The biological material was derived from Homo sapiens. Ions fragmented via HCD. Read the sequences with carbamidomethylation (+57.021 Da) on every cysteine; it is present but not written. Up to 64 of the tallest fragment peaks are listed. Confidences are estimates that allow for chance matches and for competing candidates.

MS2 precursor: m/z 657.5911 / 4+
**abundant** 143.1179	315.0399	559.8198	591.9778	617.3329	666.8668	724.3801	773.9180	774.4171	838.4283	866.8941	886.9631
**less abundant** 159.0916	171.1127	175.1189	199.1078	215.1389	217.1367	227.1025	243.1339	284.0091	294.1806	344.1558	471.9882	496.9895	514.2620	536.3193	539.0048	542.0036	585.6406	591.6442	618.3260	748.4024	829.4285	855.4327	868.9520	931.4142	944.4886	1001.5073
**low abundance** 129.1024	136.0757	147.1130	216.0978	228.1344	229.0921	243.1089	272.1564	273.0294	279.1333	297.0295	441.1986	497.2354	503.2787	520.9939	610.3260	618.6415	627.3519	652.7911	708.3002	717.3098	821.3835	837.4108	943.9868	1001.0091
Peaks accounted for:
a2: 143.1179
b2: 171.1127
y1: 175.1189
int(PE-CO): 199.1078
int(LT): 215.1389
int(TN): 216.0978
int(PE): 227.1025
int(IN): 228.1344
int(NN): 229.0921
int(NQ): 243.1089
int(TNQ): 344.1558
int(PEVD): 441.1986
b5-NH3: 497.2354
y8++: 503.2787
b5: 514.2620
y4: 536.3193
y9++: 559.8198
y15+++: 591.6442
y15+++ M+1: 591.9778
b6-NH3: 610.3260
y10++: 617.3329
b6: 627.3519
y11++: 666.8668
y12++: 724.3801
y6: 748.4024
y13++: 773.9180
y13++ M+1: 774.4171
y14-H2O++: 829.4285
y14++: 838.4283
b8: 855.4327
y15++: 886.9631
y16++: 943.9868
y16++ M+1: 944.4886
y17++: 1001.0091
y17++ M+1: 1001.5073
Best hit: GLTNQINNPEVDVDITRPDTFIR [0.99]
Modifications: none | Calculated mass: 2626.3351 Da | Precursor error: +0.1 ppm | Bonds covered: 15 of 22 | Source protein: Glypican-6 (GPC6, Q9Y625) | Position in protein: 439-461 | Observed mass: 2626.335 Da | Order taken from the database: G1-L2, T3-Q5, T16-R17, P18-D19, T20-I22